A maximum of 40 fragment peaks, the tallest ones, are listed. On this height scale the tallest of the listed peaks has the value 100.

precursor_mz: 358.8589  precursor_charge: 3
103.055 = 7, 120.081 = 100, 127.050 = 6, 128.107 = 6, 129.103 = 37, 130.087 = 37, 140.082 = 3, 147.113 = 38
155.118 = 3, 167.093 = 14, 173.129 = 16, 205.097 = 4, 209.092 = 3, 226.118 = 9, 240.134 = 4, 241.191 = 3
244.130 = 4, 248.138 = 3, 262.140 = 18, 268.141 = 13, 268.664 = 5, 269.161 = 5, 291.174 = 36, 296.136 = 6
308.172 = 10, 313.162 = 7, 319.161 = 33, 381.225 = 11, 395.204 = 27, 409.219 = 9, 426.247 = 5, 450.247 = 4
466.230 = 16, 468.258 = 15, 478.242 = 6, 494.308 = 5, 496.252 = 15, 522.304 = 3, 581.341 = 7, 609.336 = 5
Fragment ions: 120.08 immonium F, 147.11 y1, 129.10 y1-H2O, 130.09 y1-NH3, 319.16 y3, 395.20 b3, 262.14 y2, 466.23 y4, 496.25 b4, 468.26 a4, 581.34 a5, 478.24 b4-H2O, 609.34 b5, 244.13 y2-H2O, 205.10 internal FG, 240.13 b2-H2O
Shortlist:
1) [Carbamidomethyl]-SLHTLFGDK [more likely than not, 75%]
2) another sequence or form [less likely, 25%]
Neutral mass: 1073.555 Da

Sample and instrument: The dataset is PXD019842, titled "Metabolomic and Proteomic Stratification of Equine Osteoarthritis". Biological source: Equus caballus. Experimental condition: material: synovial fluid; extract: native (no depletion). enzyme=trypsin. Instrument for these spectra: Q Exactive.